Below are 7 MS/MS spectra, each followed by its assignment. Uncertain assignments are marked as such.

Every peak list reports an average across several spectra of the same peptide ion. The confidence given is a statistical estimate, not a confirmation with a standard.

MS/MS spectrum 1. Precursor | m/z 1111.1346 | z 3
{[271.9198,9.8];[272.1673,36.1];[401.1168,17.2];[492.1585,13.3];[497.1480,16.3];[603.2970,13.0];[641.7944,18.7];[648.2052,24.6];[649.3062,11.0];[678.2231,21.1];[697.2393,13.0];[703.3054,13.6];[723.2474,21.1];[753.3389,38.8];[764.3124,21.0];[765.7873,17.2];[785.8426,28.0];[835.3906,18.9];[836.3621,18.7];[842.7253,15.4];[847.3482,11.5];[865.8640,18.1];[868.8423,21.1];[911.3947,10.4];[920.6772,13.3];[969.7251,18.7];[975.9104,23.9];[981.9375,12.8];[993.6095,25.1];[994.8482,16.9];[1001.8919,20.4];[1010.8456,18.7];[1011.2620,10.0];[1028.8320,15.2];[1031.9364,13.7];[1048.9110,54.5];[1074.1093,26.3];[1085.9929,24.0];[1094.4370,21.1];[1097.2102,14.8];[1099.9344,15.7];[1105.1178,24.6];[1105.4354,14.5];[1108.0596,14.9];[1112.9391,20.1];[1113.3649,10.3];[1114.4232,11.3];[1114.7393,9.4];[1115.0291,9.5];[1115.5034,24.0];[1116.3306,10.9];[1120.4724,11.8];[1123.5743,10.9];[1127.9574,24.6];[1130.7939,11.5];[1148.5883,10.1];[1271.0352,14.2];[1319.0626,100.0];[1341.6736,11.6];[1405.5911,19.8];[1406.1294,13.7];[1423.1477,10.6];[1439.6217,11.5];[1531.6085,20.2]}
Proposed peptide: NEDYSSPSSLRPPSNTNNTEDDFDDFDPR
Estimated confidence: 0.60
Close rivals: -
Fragment ions:
{[271.9198,9.8] none;[272.1673,36.1] y(2)+;[401.1168,17.2] none;[492.1585,13.3] none;[497.1480,16.3] none;[603.2970,13.0] none;[641.7944,18.7] none;[648.2052,24.6] none;[649.3062,11.0] y(5)+;[678.2231,21.1] b(6)-H2O+;[697.2393,13.0] none;[703.3054,13.6] none;[723.2474,21.1] none;[753.3389,38.8] none;[764.3124,21.0] y(6)+;[765.7873,17.2] none;[785.8426,28.0] none;[835.3906,18.9] none;[836.3621,18.7] none;[842.7253,15.4] none;[847.3482,11.5] none;[865.8640,18.1] none;[868.8423,21.1] none;[911.3947,10.4] y(7)+;[920.6772,13.3] none;[969.7251,18.7] none;[975.9104,23.9] none;[981.9375,12.8] none;[993.6095,25.1] none;[994.8482,16.9] none;[1001.8919,20.4] none;[1010.8456,18.7] none;[1011.2620,10.0] none;[1028.8320,15.2] none;[1031.9364,13.7] none;[1048.9110,54.5] none;[1074.1093,26.3] none;[1085.9929,24.0] none;[1094.4370,21.1] none;[1097.2102,14.8] none;[1099.9344,15.7] none;[1105.1178,24.6] parent-H2O+++;[1105.4354,14.5] parent-NH3+++;[1108.0596,14.9] none;[1112.9391,20.1] none;[1113.3649,10.3] none;[1114.4232,11.3] none;[1114.7393,9.4] none;[1115.0291,9.5] none;[1115.5034,24.0] none;[1116.3306,10.9] none;[1120.4724,11.8] none;[1123.5743,10.9] none;[1127.9574,24.6] none;[1130.7939,11.5] none;[1148.5883,10.1] none;[1271.0352,14.2] none;[1319.0626,100.0] none;[1341.6736,11.6] none;[1405.5911,19.8] y(25)++;[1406.1294,13.7] none;[1423.1477,10.6] none;[1439.6217,11.5] none;[1531.6085,20.2] none}

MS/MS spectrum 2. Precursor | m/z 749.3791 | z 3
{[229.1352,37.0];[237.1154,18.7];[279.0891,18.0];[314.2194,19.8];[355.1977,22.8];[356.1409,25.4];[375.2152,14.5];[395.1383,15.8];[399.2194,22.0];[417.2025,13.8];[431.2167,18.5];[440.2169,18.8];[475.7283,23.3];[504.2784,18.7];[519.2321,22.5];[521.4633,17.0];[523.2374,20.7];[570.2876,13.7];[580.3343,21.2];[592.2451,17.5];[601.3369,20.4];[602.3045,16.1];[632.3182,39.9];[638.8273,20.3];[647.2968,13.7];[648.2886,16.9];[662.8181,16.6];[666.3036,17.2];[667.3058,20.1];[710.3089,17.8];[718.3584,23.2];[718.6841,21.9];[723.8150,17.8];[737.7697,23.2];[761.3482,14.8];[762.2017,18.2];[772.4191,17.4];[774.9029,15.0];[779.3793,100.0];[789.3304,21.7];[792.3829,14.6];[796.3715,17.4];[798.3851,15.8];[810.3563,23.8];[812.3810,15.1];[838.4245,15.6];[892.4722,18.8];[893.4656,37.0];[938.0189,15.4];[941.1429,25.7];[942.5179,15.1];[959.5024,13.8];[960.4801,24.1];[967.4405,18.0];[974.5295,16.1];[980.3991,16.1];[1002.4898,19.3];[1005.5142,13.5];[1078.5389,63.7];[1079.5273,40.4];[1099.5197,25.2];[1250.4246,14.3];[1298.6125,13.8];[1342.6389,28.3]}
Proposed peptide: NILYTEGITYGELFLENEK
Estimated confidence: 0.90
Close rivals: -
PTMs: none
Fragment ions:
{[229.1352,37.0] none;[237.1154,18.7] none;[279.0891,18.0] none;[314.2194,19.8] none;[355.1977,22.8] none;[356.1409,25.4] none;[375.2152,14.5] none;[395.1383,15.8] none;[399.2194,22.0] none;[417.2025,13.8] none;[431.2167,18.5] none;[440.2169,18.8] none;[475.7283,23.3] none;[504.2784,18.7] b(4)+;[519.2321,22.5] y(4)+;[521.4633,17.0] none;[523.2374,20.7] none;[570.2876,13.7] none;[580.3343,21.2] none;[592.2451,17.5] none;[601.3369,20.4] none;[602.3045,16.1] none;[632.3182,39.9] y(5)+;[638.8273,20.3] none;[647.2968,13.7] none;[648.2886,16.9] none;[662.8181,16.6] y(11)-H2O++;[666.3036,17.2] none;[667.3058,20.1] none;[710.3089,17.8] none;[718.3584,23.2] none;[718.6841,21.9] none;[723.8150,17.8] none;[737.7697,23.2] none;[761.3482,14.8] none;[762.2017,18.2] none;[772.4191,17.4] none;[774.9029,15.0] none;[779.3793,100.0] y(6)+;[789.3304,21.7] none;[792.3829,14.6] none;[796.3715,17.4] none;[798.3851,15.8] none;[810.3563,23.8] none;[812.3810,15.1] y(14)-H2O++;[838.4245,15.6] none;[892.4722,18.8] y(7)+;[893.4656,37.0] none;[938.0189,15.4] none;[941.1429,25.7] none;[942.5179,15.1] none;[959.5024,13.8] none;[960.4801,24.1] none;[967.4405,18.0] none;[974.5295,16.1] none;[980.3991,16.1] none;[1002.4898,19.3] none;[1005.5142,13.5] b(9)+;[1078.5389,63.7] y(9)+;[1079.5273,40.4] y(9)+ isotope;[1099.5197,25.2] none;[1250.4246,14.3] none;[1298.6125,13.8] none;[1342.6389,28.3] y(11)+}

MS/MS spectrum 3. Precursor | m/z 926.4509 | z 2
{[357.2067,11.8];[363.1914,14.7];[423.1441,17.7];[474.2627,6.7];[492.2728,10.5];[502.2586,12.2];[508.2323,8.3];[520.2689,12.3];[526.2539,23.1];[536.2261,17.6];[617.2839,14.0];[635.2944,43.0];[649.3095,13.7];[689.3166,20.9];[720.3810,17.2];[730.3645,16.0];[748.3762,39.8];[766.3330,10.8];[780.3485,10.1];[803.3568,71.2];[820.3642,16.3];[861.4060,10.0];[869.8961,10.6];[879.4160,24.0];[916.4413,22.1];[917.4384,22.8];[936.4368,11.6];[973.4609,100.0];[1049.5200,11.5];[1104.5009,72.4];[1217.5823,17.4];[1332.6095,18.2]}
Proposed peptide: LVGSYDIMGINYYTSR
Estimated confidence: 0.99
Close rivals: -
PTMs: none
Fragment ions:
{[357.2067,11.8] b(4)+;[363.1914,14.7] y(3)+;[423.1441,17.7] GSYD internal;[474.2627,6.7] none;[492.2728,10.5] a(5)+;[502.2586,12.2] b(5)-H2O+;[508.2323,8.3] none;[520.2689,12.3] b(5)+;[526.2539,23.1] y(4)+;[536.2261,17.6] none;[617.2839,14.0] b(6)-H2O+;[635.2944,43.0] b(6)+;[649.3095,13.7] none;[689.3166,20.9] y(5)+;[720.3810,17.2] a(7)+;[730.3645,16.0] b(7)-H2O+;[748.3762,39.8] b(7)+;[766.3330,10.8] none;[780.3485,10.1] none;[803.3568,71.2] y(6)+;[820.3642,16.3] y(14)++;[861.4060,10.0] b(8)-H2O+;[869.8961,10.6] y(15)++;[879.4160,24.0] b(8)+;[916.4413,22.1] y(7)+;[917.4384,22.8] parent-H2O++;[936.4368,11.6] b(9)+;[973.4609,100.0] y(8)+;[1049.5200,11.5] b(10)+;[1104.5009,72.4] y(9)+;[1217.5823,17.4] y(10)+;[1332.6095,18.2] y(11)+}

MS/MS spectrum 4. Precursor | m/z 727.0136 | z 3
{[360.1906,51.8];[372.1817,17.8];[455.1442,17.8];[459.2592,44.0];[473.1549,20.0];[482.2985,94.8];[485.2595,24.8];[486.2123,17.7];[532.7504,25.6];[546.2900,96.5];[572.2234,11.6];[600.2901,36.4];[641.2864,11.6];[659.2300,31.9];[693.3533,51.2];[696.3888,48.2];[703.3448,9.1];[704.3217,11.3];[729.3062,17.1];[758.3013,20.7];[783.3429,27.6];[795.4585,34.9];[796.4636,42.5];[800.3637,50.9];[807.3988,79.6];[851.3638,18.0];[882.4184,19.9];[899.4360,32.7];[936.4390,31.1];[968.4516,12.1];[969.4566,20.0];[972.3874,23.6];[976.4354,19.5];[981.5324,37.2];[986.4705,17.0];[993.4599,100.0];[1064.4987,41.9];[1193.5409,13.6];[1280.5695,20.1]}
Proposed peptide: NSLGLDAEVSEAGENFSVGQR
Estimated confidence: 0.99
Close rivals: -
PTMs: none
Fragment ions:
{[360.1906,51.8] y(3)+;[372.1817,17.8] b(4)+;[455.1442,17.8] none;[459.2592,44.0] y(4)+;[473.1549,20.0] none;[482.2985,94.8] none;[485.2595,24.8] b(5)+;[486.2123,17.7] none;[532.7504,25.6] y(10)++;[546.2900,96.5] y(5)+;[572.2234,11.6] none;[600.2901,36.4] b(6)+;[641.2864,11.6] none;[659.2300,31.9] none;[693.3533,51.2] y(6)+;[696.3888,48.2] none;[703.3448,9.1] none;[704.3217,11.3] none;[729.3062,17.1] none;[758.3013,20.7] none;[783.3429,27.6] b(8)-NH3+;[795.4585,34.9] none;[796.4636,42.5] none;[800.3637,50.9] b(8)+;[807.3988,79.6] y(7)+;[851.3638,18.0] none;[882.4184,19.9] b(9)-NH3+;[899.4360,32.7] b(9)+;[936.4390,31.1] y(8)+;[968.4516,12.1] b(10)-H2O+;[969.4566,20.0] none;[972.3874,23.6] none;[976.4354,19.5] y(9)-NH3+;[981.5324,37.2] none;[986.4705,17.0] b(10)+;[993.4599,100.0] y(9)+;[1064.4987,41.9] y(10)+;[1193.5409,13.6] y(11)+;[1280.5695,20.1] y(12)+}

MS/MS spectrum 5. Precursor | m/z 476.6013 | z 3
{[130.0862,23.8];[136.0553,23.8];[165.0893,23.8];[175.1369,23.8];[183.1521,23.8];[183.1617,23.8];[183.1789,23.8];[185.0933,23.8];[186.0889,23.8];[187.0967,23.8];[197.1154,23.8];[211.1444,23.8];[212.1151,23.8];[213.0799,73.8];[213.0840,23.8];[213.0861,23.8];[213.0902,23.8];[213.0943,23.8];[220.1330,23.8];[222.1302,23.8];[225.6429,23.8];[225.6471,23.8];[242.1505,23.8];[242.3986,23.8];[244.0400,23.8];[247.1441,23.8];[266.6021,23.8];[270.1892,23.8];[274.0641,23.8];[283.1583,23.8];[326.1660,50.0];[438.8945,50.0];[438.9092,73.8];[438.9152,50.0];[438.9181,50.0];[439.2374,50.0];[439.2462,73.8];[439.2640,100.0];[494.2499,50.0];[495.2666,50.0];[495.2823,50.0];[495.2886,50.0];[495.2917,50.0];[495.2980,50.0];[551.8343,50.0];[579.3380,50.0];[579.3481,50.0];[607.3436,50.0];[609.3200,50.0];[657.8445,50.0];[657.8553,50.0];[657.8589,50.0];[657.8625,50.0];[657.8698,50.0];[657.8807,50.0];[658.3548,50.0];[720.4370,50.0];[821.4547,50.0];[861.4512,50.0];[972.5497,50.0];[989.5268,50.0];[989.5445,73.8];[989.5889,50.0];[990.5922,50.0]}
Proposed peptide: LPDIPALEEFRK
Estimated confidence: 0.99
Close rivals: -
PTMs: none
Fragment ions:
{[130.0862,23.8] y(1)-NH3+;[136.0553,23.8] none;[165.0893,23.8] none;[175.1369,23.8] none;[183.1521,23.8] a(2)+;[183.1617,23.8] none;[183.1789,23.8] none;[185.0933,23.8] none;[186.0889,23.8] none;[187.0967,23.8] none;[197.1154,23.8] none;[211.1444,23.8] b(2)+;[212.1151,23.8] none;[213.0799,73.8] none;[213.0840,23.8] none;[213.0861,23.8] none;[213.0902,23.8] none;[213.0943,23.8] none;[220.1330,23.8] none;[222.1302,23.8] none;[225.6429,23.8] y(3)++;[225.6471,23.8] none;[242.1505,23.8] none;[242.3986,23.8] none;[244.0400,23.8] none;[247.1441,23.8] none;[266.6021,23.8] none;[270.1892,23.8] none;[274.0641,23.8] none;[283.1583,23.8] none;[326.1660,50.0] b(3)+;[438.8945,50.0] none;[438.9092,73.8] y(11)+++;[438.9152,50.0] none;[438.9181,50.0] none;[439.2374,50.0] y(11)+++ isotope;[439.2462,73.8] none;[439.2640,100.0] b(4)+;[494.2499,50.0] none;[495.2666,50.0] y(8)++;[495.2823,50.0] none;[495.2886,50.0] none;[495.2917,50.0] none;[495.2980,50.0] none;[551.8343,50.0] y(9)++;[579.3380,50.0] y(4)+;[579.3481,50.0] a(6)+;[607.3436,50.0] b(6)+;[609.3200,50.0] y(10)++;[657.8445,50.0] none;[657.8553,50.0] y(11)++;[657.8589,50.0] none;[657.8625,50.0] none;[657.8698,50.0] none;[657.8807,50.0] none;[658.3548,50.0] none;[720.4370,50.0] b(7)+;[821.4547,50.0] y(6)+;[861.4512,50.0] none;[972.5497,50.0] y(8)-NH3+;[989.5268,50.0] none;[989.5445,73.8] y(8)+;[989.5889,50.0] none;[990.5922,50.0] none}

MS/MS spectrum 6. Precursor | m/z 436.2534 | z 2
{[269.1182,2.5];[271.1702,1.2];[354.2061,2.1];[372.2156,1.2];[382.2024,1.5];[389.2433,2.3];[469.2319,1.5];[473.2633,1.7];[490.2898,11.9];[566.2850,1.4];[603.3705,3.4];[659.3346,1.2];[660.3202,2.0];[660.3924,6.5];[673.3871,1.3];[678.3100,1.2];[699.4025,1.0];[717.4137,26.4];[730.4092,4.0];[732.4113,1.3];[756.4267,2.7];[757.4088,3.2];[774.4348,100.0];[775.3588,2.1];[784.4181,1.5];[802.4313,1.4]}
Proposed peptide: PGGGITTLR
Estimated confidence: 0.99
Close rivals: -
PTMs: none | Source protein: Phosphoenolpyruvate carboxylase 1 (PEP1, P04711) | Residues: 765-773 | Species: Zea mays
Fragment ions:
{[269.1182,2.5] b(4)+;[271.1702,1.2] y(2)-NH3+;[354.2061,2.1] a(5)+;[372.2156,1.2] y(3)-NH3+;[382.2024,1.5] b(5)+;[389.2433,2.3] y(3)+;[469.2319,1.5] none;[473.2633,1.7] y(4)-NH3+;[490.2898,11.9] y(4)+;[566.2850,1.4] b(7)-H2O+;[603.3705,3.4] y(5)+;[659.3346,1.2] none;[660.3202,2.0] none;[660.3924,6.5] y(6)+;[673.3871,1.3] none;[678.3100,1.2] none;[699.4025,1.0] y(7)-H2O+;[717.4137,26.4] y(7)+;[730.4092,4.0] none;[732.4113,1.3] none;[756.4267,2.7] y(8)-H2O+;[757.4088,3.2] y(8)-NH3+;[774.4348,100.0] y(8)+;[775.3588,2.1] none;[784.4181,1.5] none;[802.4313,1.4] none}

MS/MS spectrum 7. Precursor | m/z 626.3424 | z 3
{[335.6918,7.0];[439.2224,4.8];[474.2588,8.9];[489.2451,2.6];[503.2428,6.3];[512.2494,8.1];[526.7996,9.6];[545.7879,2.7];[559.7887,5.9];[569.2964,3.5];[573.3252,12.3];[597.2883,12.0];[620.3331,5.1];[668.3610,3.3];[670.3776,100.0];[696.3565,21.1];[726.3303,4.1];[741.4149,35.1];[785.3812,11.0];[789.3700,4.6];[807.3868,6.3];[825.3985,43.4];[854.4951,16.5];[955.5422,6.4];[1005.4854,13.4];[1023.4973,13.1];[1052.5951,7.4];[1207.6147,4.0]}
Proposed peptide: LSHTSAVEPTLAPVAVER
Estimated confidence: 0.99
Close rivals: -
PTMs: none
Fragment ions:
{[335.6918,7.0] y(6)++;[439.2224,4.8] b(4)+;[474.2588,8.9] y(4)+;[489.2451,2.6] none;[503.2428,6.3] b(10)-H2O++;[512.2494,8.1] b(10)++;[526.7996,9.6] y(10)++;[545.7879,2.7] none;[559.7887,5.9] b(11)-H2O++;[569.2964,3.5] a(6)+;[573.3252,12.3] y(5)+;[597.2883,12.0] b(6)+;[620.3331,5.1] parent-H2O+++;[668.3610,3.3] a(7)+;[670.3776,100.0] y(6)+;[696.3565,21.1] b(7)+;[726.3303,4.1] none;[741.4149,35.1] y(7)+;[785.3812,11.0] none;[789.3700,4.6] none;[807.3868,6.3] b(8)-H2O+;[825.3985,43.4] b(8)+;[854.4951,16.5] y(8)+;[955.5422,6.4] y(9)+;[1005.4854,13.4] b(10)-H2O+;[1023.4973,13.1] b(10)+;[1052.5951,7.4] y(10)+;[1207.6147,4.0] b(12)+}

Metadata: Source organism: Zea mays. The data were collected using CID fragmentation.